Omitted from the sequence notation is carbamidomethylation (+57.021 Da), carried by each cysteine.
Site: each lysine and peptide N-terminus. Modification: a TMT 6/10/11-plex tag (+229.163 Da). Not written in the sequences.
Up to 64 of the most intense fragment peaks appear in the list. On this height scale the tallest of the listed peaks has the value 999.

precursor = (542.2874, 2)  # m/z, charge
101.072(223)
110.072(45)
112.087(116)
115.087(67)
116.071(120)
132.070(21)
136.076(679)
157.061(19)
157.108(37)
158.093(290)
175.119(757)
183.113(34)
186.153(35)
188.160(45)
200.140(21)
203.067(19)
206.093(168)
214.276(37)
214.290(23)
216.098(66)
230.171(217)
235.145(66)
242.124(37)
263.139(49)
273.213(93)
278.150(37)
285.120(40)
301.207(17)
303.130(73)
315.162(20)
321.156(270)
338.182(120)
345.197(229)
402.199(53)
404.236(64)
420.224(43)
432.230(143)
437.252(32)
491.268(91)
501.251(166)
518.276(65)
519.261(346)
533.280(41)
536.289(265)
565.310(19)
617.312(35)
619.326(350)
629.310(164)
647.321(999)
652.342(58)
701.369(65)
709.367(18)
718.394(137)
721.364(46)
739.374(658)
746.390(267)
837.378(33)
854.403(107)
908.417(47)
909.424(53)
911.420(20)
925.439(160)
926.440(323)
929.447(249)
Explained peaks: {"imm. Q": 101.072, "imm. R-NH3": 112.087, "imm. Y": 136.076, "y1-H2O+": 157.108, "y1-NH3+": 158.093, "y1+": 175.119, "internal SQ": 216.098, "tag ion": 230.171, "internal VY-CO": 235.145, "internal VY": 263.139, "internal SSQ-H2O": 285.120, "internal SSQ": 303.130, "y2-NH3+": 321.156, "y2+": 338.182, "b1+": 345.197, "internal SSQV": 402.199, "a2+": 404.236, "y3-NH3+": 420.224, "b2+": 432.230, "y3+": 437.252, "a3+": 491.268, "b3-H2O+": 501.251, "b3+": 519.261, "p-H2O++": 533.280, "y4+": 565.310, "a4+": 619.326, "b4-H2O+": 629.310, "b4+": 647.321, "y5+": 652.342, "a5+": 718.394, "y6-H2O+": 721.364, "y6+": 739.374, "b5+": 746.390}
Ranking:
* DSSQVYR: 99%
Formula: C43[13C]4H75N12[15N]O16 | Monoisotopic mass: 1082.5559 Da | Precursor mass error: +4.0 ppm | Cleavages seen: 6 of 6 | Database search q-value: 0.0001 | Protein: Protein phosphatase 1 regulatory subunit 3A (Ppp1r3a, Q99MR9) | Position in protein: 888-894 | Species: Mus musculus | Measured neutral mass: 1082.560 Da | Residues the ladder does not order: none

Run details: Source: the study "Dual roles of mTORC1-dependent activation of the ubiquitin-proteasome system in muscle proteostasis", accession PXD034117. The sample analysed here came from Mus musculus. The proteins were cleaved with trypsin. The data come from Q Exactive HF.